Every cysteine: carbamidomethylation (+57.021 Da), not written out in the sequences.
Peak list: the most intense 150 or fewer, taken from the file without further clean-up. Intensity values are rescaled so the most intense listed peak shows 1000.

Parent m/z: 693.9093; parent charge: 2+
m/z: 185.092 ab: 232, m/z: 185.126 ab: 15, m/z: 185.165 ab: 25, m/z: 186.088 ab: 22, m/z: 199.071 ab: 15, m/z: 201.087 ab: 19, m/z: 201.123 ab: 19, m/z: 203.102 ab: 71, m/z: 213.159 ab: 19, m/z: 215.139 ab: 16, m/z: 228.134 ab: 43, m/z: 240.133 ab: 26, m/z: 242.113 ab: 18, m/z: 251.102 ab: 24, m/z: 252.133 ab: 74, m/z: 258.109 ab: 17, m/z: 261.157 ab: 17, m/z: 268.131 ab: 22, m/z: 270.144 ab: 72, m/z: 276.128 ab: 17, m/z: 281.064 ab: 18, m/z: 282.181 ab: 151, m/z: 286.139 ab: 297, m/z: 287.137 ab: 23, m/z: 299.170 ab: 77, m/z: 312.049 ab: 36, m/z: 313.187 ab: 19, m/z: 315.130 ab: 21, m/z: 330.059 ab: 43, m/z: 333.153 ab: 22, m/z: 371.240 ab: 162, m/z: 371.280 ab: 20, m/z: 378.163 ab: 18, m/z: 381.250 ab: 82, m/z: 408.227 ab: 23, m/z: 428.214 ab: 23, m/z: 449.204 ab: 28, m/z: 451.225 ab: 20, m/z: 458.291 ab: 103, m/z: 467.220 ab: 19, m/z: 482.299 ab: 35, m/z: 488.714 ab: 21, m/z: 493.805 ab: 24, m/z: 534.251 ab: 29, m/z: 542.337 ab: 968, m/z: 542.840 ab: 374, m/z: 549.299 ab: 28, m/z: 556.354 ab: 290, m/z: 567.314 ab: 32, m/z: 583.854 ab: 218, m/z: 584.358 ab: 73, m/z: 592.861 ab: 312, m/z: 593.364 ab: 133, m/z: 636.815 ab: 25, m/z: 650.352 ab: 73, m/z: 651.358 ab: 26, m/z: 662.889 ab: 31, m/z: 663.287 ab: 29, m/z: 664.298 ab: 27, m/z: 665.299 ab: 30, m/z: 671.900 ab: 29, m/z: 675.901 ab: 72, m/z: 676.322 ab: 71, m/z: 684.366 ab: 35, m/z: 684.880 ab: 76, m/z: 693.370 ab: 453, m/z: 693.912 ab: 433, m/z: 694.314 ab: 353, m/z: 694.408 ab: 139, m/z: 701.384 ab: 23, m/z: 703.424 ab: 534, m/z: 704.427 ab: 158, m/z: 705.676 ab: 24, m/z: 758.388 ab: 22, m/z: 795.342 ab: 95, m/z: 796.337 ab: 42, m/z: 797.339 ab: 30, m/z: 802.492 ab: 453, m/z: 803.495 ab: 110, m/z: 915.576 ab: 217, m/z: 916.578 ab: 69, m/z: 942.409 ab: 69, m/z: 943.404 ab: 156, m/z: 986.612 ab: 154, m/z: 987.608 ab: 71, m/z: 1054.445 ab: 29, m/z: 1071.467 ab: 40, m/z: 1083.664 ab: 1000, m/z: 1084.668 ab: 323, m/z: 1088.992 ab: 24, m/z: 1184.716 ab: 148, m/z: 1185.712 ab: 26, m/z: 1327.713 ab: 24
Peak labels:
mz,ion
371.240,y3 +PVR
556.354,y5 +GK
703.424,y6 +F
802.492,y7 +V
915.576,y8 +L
458.291,y8++
986.612,y9 +A
493.805,y9++
1083.664,y10 +P
542.337,y10++
1184.716,y11 +T
592.861,y11++
203.102,b2 +TT
583.854,y11-H2O++
185.092,b2-H2O
286.139,b3-H2O
567.314,b6-H2O
693.912,precursor++
185.126,int(AL)
185.165,int(LV-CO)
213.159,int(LV)
252.133,int(TPA-H2O)
270.144,int(TPA)
282.181,int(PAL)
381.250,int(PALV)
542.840,y10++ isotope
584.358,y11-H2O++ isotope
593.364,y11++ isotope
694.408,precursor++ isotope
704.427,y6 isotope
803.495,y7 isotope
916.578,y8 isotope
987.608,y9 isotope
1084.668,y10 isotope
1185.712,y11 isotope
Assignment: TTTPALVFGKPVR
Confidence: 99%
PTMs: none | Molecular formula: C64H107N17O17 | Calculated mass: 1385.8031 Da | Precursor error: +0.7 ppm | Share of listed intensity explained: 74% | Bond coverage: 8 of 12 | Organism: Homo sapiens | Measured neutral mass: 1385.804 Da | Order taken from the database: G9-K10, P11-R13

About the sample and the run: The sample was obtained from Homo sapiens. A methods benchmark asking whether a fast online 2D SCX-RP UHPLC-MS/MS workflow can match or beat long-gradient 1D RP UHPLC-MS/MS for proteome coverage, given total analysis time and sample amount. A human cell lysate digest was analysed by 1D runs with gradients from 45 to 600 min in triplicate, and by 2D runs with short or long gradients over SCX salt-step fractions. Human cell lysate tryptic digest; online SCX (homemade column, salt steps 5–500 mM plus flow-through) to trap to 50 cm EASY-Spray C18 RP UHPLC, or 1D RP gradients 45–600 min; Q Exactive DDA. Ion dissociation was performed by HCD.